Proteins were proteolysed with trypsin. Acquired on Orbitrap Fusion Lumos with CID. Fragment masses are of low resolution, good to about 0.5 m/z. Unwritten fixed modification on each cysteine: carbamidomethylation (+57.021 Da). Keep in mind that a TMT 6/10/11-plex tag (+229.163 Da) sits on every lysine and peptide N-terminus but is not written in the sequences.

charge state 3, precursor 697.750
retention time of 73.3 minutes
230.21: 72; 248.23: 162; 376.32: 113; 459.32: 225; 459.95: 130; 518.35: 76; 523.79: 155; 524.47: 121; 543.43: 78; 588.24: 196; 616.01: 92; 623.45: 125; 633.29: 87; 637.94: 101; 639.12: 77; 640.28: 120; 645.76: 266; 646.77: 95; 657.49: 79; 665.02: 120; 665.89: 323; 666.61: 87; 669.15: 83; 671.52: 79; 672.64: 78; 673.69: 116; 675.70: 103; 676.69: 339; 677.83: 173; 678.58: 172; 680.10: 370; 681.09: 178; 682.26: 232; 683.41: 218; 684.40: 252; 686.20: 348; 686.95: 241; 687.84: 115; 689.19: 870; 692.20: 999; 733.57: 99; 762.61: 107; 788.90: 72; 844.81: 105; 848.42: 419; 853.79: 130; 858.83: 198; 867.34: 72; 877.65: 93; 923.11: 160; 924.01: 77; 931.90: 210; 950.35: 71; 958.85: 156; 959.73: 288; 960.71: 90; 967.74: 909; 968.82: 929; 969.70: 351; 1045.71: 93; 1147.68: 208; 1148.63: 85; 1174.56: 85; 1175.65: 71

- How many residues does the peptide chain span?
  Residue count: 12.

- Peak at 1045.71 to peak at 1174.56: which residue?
  Gap of 128.85 observed, consistent with residue mass 129.04 for glutamate (E).

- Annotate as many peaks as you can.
  376.32 y1, 588.24 y6^2 or b8^2, 623.45 b9^2, 637.94 y7^2, 680.10 b10^2, 733.57 y2, 788.90 y10^2, 853.79 y11^2, 858.83 b11^2, 1045.71 b7, 1174.56 b8

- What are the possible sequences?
  - RESQSVEEALKK, almost certain, 99%

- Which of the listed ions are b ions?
  b7, b8, b9, b10 and b11.

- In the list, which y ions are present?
  y1, y2, y7, y10 and y11.

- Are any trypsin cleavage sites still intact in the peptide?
  No cut occurred after R1 and K11, so the count is 2.